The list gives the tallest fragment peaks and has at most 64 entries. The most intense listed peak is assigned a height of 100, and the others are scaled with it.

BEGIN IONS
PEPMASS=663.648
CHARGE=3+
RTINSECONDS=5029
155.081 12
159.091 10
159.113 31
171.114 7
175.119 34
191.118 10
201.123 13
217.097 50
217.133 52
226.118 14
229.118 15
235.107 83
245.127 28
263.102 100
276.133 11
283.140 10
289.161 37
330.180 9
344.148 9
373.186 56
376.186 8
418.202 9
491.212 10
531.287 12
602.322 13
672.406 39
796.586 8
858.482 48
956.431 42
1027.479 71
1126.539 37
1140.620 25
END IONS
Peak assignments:
- 175.119: y1
- 289.161: y3
- 418.202: y4
- 531.287: y5
- 602.322: y6
- 956.431: y9
- 1027.479: y10
- 1126.539: y11
- 263.102: b2
- 376.186: b3
- 491.212: b4
- 235.107: a2
- 171.114: int. VA
- 201.123: int. DL-CO
- 217.133: int. PF-CO
- 229.118: int. DL
- 245.127: int. PF
- 276.133: int. FQ
- 373.186: int. PFQ
Best hit: FDLDPFQVAGC(cam)HALEGGR
Confidence in the match: confident
Chemical formula: C87H129N25O27S
Calculated monoisotopic mass: 1987.9210 Da
Matched intensity: 70%
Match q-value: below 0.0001

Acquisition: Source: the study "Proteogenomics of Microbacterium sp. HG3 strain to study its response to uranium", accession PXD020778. The specimen is from Microbacterium sp. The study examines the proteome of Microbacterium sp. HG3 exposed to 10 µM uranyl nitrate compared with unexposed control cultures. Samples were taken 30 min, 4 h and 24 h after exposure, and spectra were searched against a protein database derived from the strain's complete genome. Experimental condition: strain: HG3. The protease here was trypsin. Tandem mass spectra were obtained on Q Exactive HF.